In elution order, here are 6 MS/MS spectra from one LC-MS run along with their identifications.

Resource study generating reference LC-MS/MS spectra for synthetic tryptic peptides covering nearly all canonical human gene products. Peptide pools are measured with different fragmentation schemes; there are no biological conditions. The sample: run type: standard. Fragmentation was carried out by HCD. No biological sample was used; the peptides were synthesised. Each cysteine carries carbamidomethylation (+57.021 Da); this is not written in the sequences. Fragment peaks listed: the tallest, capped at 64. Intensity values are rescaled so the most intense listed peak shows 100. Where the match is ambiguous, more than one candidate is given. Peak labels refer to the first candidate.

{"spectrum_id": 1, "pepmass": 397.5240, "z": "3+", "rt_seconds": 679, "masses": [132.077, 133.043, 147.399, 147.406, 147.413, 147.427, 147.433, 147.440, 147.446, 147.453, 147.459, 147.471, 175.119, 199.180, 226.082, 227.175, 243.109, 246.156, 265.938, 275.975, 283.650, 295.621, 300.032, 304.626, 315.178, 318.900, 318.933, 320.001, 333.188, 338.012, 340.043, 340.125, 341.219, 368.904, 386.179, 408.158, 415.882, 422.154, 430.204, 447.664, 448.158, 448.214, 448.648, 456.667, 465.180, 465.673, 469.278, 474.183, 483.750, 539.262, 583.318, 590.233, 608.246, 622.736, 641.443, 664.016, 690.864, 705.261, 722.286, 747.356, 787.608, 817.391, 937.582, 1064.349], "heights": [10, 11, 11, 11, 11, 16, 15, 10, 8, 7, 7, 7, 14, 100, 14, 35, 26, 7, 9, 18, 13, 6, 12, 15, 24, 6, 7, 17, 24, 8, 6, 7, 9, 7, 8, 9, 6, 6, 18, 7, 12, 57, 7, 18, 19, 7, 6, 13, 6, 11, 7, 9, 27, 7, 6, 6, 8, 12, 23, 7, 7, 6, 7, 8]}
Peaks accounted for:
- y1 +R, 175.12
- y2 +A, 246.16
- y3 +S, 333.19
- y4 +D, 448.21
- y5 +C, 608.25
- y5++, 304.63
- y6 +N, 722.29
- b2 +LI, 227.18
- b3 +N, 341.22
- b4 +Q, 469.28
- b5 +N, 583.32
- y3-H2O, 315.18
- y4-H2O, 430.20
- y5-H2O, 590.23
- y5-H2O++, 295.62
- y6-NH3, 705.26
- y8-NH3++, 474.18
- a2, 199.18
- internal NQ, 243.11
- imm C(cam), 133.04
Peptide candidates:
  LINQNCDSAR (confidence 99%)
Modified residues: only the fixed ones; Monoisotopic mass: 1189.5510 Da; Explained intensity: 52%; Residues whose order the peaks leave open: none

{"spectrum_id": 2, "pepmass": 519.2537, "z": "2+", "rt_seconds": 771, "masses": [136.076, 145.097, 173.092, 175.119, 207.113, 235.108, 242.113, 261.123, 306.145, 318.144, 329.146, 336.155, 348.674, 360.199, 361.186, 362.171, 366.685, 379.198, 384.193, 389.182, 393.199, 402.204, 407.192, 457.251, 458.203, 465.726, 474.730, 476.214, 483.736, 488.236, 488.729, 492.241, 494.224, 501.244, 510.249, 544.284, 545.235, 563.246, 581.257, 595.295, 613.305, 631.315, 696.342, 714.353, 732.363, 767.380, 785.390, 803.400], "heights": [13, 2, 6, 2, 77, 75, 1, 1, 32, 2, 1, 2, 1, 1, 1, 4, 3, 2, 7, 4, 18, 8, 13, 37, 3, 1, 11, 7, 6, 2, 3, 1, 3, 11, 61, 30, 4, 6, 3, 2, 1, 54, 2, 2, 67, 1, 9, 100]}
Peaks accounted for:
- y1 +R, 175.12
- y3 +GQ, 360.20
- y4 +P, 457.25
- y5 +S, 544.28
- y6 +S, 631.32
- y7 +T, 732.36
- y7++, 366.69
- y8 +A, 803.40
- y8++, 402.20
- y9++ +Y, 483.74
- b2 +AY, 235.11
- b3 +A, 306.15
- b4 +T, 407.19
- b5 +S, 494.22
- b6 +S, 581.26
- y6-H2O, 613.31
- y7-H2O, 714.35
- y8-H2O, 785.39
- y8-H2O++, 393.20
- y9-H2O++, 474.73
- b4-H2O, 389.18
- b5-H2O, 476.21
- b6-H2O, 563.25
- a2, 207.11
- a4, 379.20
- precursor-H2O++, 510.25
- internal AT-CO, 145.10
- internal AT, 173.09
- internal SPG, 242.11
- internal YAT-H2O, 318.14
- internal SSPG, 329.15
- internal YAT, 336.16
- imm Y, 136.08
Peptide candidates:
  AYATSSPGQR (confidence 99%)
Modified residues: none; Monoisotopic mass: 1036.4938 Da; Explained intensity: 94%; Residues whose order the peaks leave open: G8-Q9

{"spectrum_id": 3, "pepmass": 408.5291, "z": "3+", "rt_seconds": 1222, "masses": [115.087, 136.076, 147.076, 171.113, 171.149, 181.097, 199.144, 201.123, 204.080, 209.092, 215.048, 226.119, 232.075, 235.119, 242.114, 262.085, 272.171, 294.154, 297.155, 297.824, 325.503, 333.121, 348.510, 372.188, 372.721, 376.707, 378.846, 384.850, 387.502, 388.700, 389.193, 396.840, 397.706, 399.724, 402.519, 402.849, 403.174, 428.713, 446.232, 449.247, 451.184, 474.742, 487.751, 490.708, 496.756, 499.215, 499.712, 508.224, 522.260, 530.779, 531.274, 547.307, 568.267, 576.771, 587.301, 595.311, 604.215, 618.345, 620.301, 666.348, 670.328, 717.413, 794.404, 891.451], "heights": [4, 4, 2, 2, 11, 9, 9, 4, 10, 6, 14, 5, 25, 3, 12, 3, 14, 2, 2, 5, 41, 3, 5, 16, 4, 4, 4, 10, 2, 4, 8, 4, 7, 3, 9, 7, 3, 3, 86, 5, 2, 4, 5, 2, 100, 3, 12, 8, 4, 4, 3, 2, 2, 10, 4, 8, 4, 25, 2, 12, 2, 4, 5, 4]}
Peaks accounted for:
- y2 +PR, 272.17
- y4 +WH, 595.31
- y5 +A, 666.35
- y6 +Q, 794.40
- y6++, 397.71
- y7 +P, 891.45
- y7++, 446.23
- y7+++, 297.82
- y8++ +T, 496.76
- y9++ +C, 576.77
- y9+++, 384.85
- b2 +AC, 232.08
- b3 +T, 333.12
- y6-NH3++, 389.19
- y8-H2O++, 487.75
- a2, 204.08
- internal PQ, 226.12
- internal HP, 235.12
- internal CT, 262.09
- internal PQA, 297.16
Peptide candidates:
  ACTPQAWHPR (confidence 99%)
Modified residues: only the fixed ones; Monoisotopic mass: 1222.5666 Da; Explained intensity: 54%; Residues whose order the peaks leave open: W7-H8, P9-R10

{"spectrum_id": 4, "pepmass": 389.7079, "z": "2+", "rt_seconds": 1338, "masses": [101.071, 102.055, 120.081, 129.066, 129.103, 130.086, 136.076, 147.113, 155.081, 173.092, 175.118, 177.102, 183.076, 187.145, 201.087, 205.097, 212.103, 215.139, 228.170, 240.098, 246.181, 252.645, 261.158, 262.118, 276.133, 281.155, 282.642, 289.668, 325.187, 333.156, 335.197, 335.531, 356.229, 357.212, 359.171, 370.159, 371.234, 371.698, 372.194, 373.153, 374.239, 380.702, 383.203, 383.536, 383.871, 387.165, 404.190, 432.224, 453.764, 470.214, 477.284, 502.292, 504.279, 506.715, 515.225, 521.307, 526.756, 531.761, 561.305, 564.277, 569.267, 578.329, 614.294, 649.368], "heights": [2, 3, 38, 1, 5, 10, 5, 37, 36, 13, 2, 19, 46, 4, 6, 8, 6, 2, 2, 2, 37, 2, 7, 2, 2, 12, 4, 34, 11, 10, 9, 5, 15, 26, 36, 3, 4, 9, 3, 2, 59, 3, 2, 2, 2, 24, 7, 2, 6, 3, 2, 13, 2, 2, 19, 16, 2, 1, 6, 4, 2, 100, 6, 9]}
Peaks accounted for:
- y1 +K, 147.11
- y2 +V, 246.18
- y3 +Q, 374.24
- y4 +F, 521.31
- y4++, 261.16
- y5 +G, 578.33
- y5++, 289.67
- y6 +A, 649.37
- y6++, 325.19
- b2 +EA, 201.09
- y1-H2O, 129.10
- y1-NH3, 130.09
- y2-H2O, 228.17
- y3-H2O, 356.23
- y3-NH3, 357.21
- y4-NH3, 504.28
- y4-NH3++, 252.65
- y5-NH3, 561.31
- y5-NH3++, 281.16
- b2-H2O, 183.08
- b3-H2O, 240.10
- b4-H2O, 387.17
- b5-H2O, 515.23
- b6-H2O, 614.29
- a1, 102.06
- a2, 173.09
- precursor-H2O++, 380.70
- internal AG, 129.07
- internal GF-CO, 177.10
- internal GF, 205.10
- internal FQ, 276.13
- internal GFQ, 333.16
- internal AGFQ, 404.19
- internal GFQV, 432.22
- imm Q, 101.07
- imm F, 120.08
Peptide candidates:
  EAGFQVK (confidence 99%)
Modified residues: none; Monoisotopic mass: 777.4021 Da; Explained intensity: 78%; Residues whose order the peaks leave open: none

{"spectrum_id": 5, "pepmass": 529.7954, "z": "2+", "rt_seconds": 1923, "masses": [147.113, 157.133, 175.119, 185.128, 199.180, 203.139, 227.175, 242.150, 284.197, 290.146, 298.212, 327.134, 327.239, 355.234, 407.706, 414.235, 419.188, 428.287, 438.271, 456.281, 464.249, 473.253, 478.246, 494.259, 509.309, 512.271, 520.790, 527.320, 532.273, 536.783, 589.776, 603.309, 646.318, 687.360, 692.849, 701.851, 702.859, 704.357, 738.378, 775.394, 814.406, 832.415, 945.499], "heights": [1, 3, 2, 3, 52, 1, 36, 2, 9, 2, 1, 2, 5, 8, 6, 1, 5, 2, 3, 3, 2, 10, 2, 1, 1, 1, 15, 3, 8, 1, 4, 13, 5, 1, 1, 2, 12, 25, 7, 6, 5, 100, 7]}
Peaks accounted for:
- y1 +R, 175.12
- y2 +D, 290.15
- y3 +E, 419.19
- y4 +I, 532.27
- y5 +A, 603.31
- y6 +T, 704.36
- y7 +A, 775.39
- y8 +G, 832.42
- y9 +L, 945.50
- y9++, 473.25
- b2 +LL, 227.18
- b3 +G, 284.20
- b4 +A, 355.23
- b5 +T, 456.28
- b6 +A, 527.32
- y8-H2O, 814.41
- y8-H2O++, 407.71
- y9-H2O++, 464.25
- b5-H2O, 438.27
- b6-H2O, 509.31
- a2, 199.18
- a4, 327.24
- a5, 428.29
- precursor-H2O++, 520.79
- internal AI-CO, 157.13
- internal AI, 185.13
- internal LGA, 242.15
Peptide candidates:
  LLGATAIEDR (confidence 99%)
Modified residues: none; Monoisotopic mass: 1057.5768 Da; Explained intensity: 88%; Residues whose order the peaks leave open: none

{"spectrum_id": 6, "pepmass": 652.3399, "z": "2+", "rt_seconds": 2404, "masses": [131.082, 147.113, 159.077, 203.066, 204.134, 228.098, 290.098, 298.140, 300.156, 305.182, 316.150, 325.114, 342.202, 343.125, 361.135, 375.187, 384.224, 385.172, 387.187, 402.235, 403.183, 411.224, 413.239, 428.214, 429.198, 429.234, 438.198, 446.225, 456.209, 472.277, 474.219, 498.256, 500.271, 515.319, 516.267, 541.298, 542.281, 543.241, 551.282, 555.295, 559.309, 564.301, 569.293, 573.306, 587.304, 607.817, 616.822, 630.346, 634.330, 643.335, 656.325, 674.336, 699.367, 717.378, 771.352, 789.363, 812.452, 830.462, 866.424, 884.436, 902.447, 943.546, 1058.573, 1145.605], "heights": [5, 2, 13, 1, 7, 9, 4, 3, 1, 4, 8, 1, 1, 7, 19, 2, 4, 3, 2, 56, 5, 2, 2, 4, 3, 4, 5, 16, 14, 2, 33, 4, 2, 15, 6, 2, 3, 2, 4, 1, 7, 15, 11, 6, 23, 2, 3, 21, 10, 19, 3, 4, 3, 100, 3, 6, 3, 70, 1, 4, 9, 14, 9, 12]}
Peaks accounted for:
- y1 +K, 147.11
- y2 +G, 204.13
- y3 +T, 305.18
- y4 +P, 402.24
- y5 +L, 515.32
- y6 +D, 630.35
- y7 +S, 717.38
- y8 +L, 830.46
- y9 +L, 943.55
- y9++, 472.28
- y10 +D, 1058.57
- y11 +S, 1145.61
- y11++, 573.31
- y12++ +S, 616.82
- b2 +AS, 159.08
- b4 +SD, 361.14
- b5 +L, 474.22
- b6 +L, 587.30
- b7 +S, 674.34
- b8 +D, 789.36
- b9 +L, 902.45
- y4-H2O, 384.22
- y7-H2O, 699.37
- y8-H2O, 812.45
- y11-H2O++, 564.30
- y12-H2O++, 607.82
- b3-H2O, 228.10
- b4-H2O, 343.13
- b5-H2O, 456.21
- b6-H2O, 569.29
- b7-H2O, 656.33
- b8-H2O, 771.35
- b9-H2O, 884.44
- a2, 131.08
- a5, 446.23
- a6, 559.31
- precursor-H2O++, 643.34
- internal SD, 203.07
- internal SSD, 290.10
- internal SDL-H2O, 298.14
- internal SDL, 316.15
- internal DLL, 342.20
- internal SSDL, 403.18
- internal SDLL, 429.23
Peptide candidates:
  ASSDLLSDLPTGK (confidence 99%)
Modified residues: none; Monoisotopic mass: 1302.6667 Da; Explained intensity: 91%; Residues whose order the peaks leave open: none